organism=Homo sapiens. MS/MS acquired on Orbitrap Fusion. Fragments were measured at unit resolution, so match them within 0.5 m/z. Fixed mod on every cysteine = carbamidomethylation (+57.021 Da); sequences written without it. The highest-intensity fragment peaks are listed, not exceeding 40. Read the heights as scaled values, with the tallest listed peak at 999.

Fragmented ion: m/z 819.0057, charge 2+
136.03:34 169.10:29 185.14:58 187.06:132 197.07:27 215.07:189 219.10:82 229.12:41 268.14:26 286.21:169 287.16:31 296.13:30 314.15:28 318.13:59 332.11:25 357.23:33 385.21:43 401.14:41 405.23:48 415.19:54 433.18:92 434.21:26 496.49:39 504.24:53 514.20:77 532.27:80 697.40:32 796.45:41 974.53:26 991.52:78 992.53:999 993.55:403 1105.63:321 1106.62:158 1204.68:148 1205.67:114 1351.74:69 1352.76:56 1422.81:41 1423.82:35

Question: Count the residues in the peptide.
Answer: Residue count: 15.

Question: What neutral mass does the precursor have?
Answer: 1635.997 Da [(m/z − 1.00728) × 2].

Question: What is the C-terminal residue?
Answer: Arginine, R.

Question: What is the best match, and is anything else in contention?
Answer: TLAFVIPVVQALLSR[Label:13C(6)15N(4)]
Confidence: confident

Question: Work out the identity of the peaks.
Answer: y1 185.14, y3 385.21, y6 697.40, y7 796.45, y9 992.53, y10 1105.63, y11 1204.68, y12 1351.74, y13 1422.81, b2 215.07, b3 286.21, b4 433.18, b5 532.27, y9-H2O 974.53, b2-H2O 197.07, b3-H2O 268.14, b4-H2O 415.19, b5-H2O 514.20, a2 187.06, a4 405.23, a5 504.24, b4 M+1 434.21, y9 M+1 993.55, y10 M+1 1106.62, y11 M+1 1205.67, y12 M+1 1352.76, y13 M+1 1423.82